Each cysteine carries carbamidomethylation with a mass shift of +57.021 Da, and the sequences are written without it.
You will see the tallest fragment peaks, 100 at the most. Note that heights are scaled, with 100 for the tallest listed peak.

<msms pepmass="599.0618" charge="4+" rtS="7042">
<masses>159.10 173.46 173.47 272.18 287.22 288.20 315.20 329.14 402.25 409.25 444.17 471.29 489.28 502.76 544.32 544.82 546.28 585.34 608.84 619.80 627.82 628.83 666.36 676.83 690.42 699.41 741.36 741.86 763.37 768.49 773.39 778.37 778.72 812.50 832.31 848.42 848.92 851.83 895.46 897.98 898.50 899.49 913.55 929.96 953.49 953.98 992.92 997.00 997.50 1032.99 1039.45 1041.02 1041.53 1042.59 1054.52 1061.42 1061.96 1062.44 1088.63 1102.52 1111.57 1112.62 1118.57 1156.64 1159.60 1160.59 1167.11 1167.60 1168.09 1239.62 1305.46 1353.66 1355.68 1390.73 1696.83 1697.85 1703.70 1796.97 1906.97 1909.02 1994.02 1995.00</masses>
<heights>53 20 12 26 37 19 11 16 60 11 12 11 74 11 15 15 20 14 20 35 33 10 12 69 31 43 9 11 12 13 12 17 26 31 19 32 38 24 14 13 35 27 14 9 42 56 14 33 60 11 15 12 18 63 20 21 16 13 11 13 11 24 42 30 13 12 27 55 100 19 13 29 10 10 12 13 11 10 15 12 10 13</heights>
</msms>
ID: RIDSLPLTENFSLQTDMTRR [0.99]
Molecular formula: C101H169N31O34S; Calculated mass: 2392.2169 Da; Precursor error: +0.5 ppm; Matched intensity: 51%; Cleavages seen: 13 of 19; Measured neutral mass: 2392.218 Da; Order not fixed by the main ion series: R1-I2, L5-P6, L13-Q14, T15-T18
Assignments:
159.10,z(1)
287.22,c(2)
315.20,z(2)
402.25,c(3)
489.28,c(4)
502.76,z(8)++
546.28,z(9)++
619.80,z(10)++
676.83,z(11)++
699.41,c(6)
741.36,z(12)++
741.86,z(12)++ iso1
763.37,z(6)
812.50,c(7)
848.42,z(14)++
848.92,z(14)++ iso1
913.55,c(8)
953.49,z(16)++
953.98,z(16)++ iso1
997.00,z(17)++
997.50,z(17)++ iso1
1042.59,c(9)
1054.52,z(18)++
1118.57,c(19)++
1156.64,c(10)
1239.62,z(10)+H
1353.66,z(11)+H
1390.73,c(12)
1696.83,z(14)+H
1906.97,z(16)+H

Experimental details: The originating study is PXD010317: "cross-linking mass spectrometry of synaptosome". This sample is of Mus musculus origin. The sample: run type: fraction series; strain: C57BL/6; material: hippocampus; extract: synaptosome fraction; treatment: DSSO cross-linking; fraction: SCX fraction 18. Enzyme: trypsin. Recorded with ETD fragmentation (instrument: LTQ Orbitrap Elite).